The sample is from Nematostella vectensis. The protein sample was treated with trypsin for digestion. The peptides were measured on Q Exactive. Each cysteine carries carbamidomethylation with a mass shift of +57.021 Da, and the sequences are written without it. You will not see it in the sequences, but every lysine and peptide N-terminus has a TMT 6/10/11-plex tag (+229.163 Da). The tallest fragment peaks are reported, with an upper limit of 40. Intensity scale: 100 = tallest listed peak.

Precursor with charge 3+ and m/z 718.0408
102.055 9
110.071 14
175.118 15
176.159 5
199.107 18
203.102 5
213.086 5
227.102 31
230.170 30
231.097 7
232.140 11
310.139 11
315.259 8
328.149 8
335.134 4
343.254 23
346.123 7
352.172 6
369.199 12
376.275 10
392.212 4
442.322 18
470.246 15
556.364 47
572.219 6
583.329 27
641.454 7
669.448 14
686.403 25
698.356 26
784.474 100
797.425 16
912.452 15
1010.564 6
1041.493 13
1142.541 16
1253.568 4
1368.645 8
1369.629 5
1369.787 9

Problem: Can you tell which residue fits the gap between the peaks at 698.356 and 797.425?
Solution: The residue matching the gap of 99.069 is valine (V), residue mass 99.068.

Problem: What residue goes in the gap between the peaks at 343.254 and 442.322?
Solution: The match is valine (V): gap 99.068, residue mass 99.068.

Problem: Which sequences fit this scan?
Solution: IVNLDPETEDVDLTHGR [near certain, 99%]

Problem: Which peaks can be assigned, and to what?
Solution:
ion	m/z
y1	175.12
y2	232.14
y3	369.20
y4	470.25
y5	583.33
y6	698.36
y7	797.43
y8	912.45
y9	1041.49
y10	1142.54
y12	1368.65
b1	343.25
b2	442.32
b3	556.36
b4	669.45
b5	784.47
b7	1010.56
y3-17	352.17
y11-18	1253.57
a1	315.26
a4	641.45
PE-28 internal	199.11
ET-28 internal	203.10
DP internal	213.09
PE internal	227.10
ET internal	231.10
PET-18 internal	310.14
PET internal	328.15
TED internal	346.12
PETED internal	572.22
E immonium	102.06
H immonium	110.07
whole tag	230.17

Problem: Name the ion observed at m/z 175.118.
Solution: The peak at m/z 175.118 is assigned to y1, which represents the last residue (R), charge 1+.

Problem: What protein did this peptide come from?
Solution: Protein phosphatase 1 regulatory subunit 7 (NEMVEDRAFT_v1g181969, A7RU20), residues 22 to 38.